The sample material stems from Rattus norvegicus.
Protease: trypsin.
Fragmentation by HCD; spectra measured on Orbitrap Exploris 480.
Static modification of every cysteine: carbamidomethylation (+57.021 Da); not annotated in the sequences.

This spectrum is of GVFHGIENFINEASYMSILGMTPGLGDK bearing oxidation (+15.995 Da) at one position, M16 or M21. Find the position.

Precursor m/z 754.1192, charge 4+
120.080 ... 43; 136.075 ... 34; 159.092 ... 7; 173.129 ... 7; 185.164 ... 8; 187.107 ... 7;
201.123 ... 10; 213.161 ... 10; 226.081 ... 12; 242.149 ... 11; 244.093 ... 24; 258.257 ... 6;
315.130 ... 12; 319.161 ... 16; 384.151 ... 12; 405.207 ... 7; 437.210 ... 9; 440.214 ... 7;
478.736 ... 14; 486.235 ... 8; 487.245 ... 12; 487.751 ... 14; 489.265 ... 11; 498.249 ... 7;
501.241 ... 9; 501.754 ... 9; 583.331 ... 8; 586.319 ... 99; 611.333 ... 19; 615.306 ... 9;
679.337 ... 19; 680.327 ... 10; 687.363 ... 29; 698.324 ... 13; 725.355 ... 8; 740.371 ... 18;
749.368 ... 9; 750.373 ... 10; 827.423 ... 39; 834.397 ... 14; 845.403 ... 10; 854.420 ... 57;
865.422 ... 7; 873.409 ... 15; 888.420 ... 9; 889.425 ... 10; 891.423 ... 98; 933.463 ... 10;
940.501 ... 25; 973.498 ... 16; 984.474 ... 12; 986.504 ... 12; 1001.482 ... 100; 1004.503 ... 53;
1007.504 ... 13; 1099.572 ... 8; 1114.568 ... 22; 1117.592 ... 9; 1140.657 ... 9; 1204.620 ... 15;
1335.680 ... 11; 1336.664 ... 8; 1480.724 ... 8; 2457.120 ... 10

The site of modification is M21; the peptide is GVFHGIENFINEASYMSILGM(+15.99)TPGLGDK. Evidence: y9 at 891.423, y10 at 1004.503 and y12 at 1204.620. Fits M21. Does not fit M16.

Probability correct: 0.99
Assigned peaks:
1001.482  b9
586.319  y6
891.423  y9
854.420  b8
1004.503  y10
120.080  imm. F
827.423  y9-CH4SO
136.075  imm. Y
687.363  y7
244.093  int(EN)
1114.568  b10
611.333  b6
679.337  b12^2
740.371  b7
319.161  y3
1204.620  y12
873.409  y9-H2O
834.397  y8
986.504  y10-H2O
315.130  int(NEA)
984.474  b9-NH3
226.081  int(EN-H2O)
489.265  y5
1335.680  y13
201.123  int(SI)
749.368  b14-H2O^2
437.210  y9-H2O^2
1117.592  y11
501.241  b9^2
583.331  a6
1480.724  y14-H2O
1099.572  y11-H2O
440.214  int(PGLGD)
173.129  int(SI-CO)
498.249  b5